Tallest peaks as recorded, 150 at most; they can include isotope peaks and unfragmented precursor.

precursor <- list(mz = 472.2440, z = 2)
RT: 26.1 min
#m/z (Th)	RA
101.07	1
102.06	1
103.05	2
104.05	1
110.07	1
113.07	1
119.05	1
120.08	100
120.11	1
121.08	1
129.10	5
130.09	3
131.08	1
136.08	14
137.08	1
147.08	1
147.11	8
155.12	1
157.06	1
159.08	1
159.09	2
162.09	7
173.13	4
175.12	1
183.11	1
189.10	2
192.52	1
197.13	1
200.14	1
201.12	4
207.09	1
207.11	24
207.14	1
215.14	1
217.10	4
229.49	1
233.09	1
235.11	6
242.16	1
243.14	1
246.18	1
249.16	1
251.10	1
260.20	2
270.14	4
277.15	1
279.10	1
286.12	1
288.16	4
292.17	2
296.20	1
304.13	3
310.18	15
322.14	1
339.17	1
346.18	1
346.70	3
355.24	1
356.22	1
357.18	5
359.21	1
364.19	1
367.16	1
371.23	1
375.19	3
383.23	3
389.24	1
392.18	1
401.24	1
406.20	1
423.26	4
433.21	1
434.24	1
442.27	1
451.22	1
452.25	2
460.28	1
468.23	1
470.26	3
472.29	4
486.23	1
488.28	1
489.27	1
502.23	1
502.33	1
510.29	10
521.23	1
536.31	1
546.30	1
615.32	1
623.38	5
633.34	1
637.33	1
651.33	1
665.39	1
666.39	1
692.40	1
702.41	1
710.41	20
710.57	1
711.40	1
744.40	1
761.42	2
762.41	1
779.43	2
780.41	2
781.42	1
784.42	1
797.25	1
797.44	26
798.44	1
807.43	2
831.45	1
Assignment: YDYIEIK
Certainty: 0.90
Formula: C45H66N8O14
Calculated monoisotopic mass: 942.4698 Da
Share of listed intensity explained: 12%
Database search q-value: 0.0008
Observed mass: 942.473 Da
Residues the ladder does not order: none
Fragment annotation:
ion	m/z
imm. Y	136.08
y1+	147.11
y1-H2O+	129.10
y1-NH3+	130.09
y6+	780.41
y2+	260.20
a2+	251.10
b2+	279.10
y5+	665.39
y4+	502.33
y3-H2O+	371.23
imm. Y 13C	137.08
y6+ 13C	781.42
imm. E	102.06
y5+ 13C	666.39
y6-H2O+	762.41
y3+	389.24

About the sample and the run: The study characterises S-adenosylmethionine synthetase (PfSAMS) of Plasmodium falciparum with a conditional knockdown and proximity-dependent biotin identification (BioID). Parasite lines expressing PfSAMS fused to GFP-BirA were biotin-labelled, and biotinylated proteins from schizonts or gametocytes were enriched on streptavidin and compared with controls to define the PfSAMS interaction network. Enzyme used for proteolysis: trypsin. Fragmentation was done with HCD.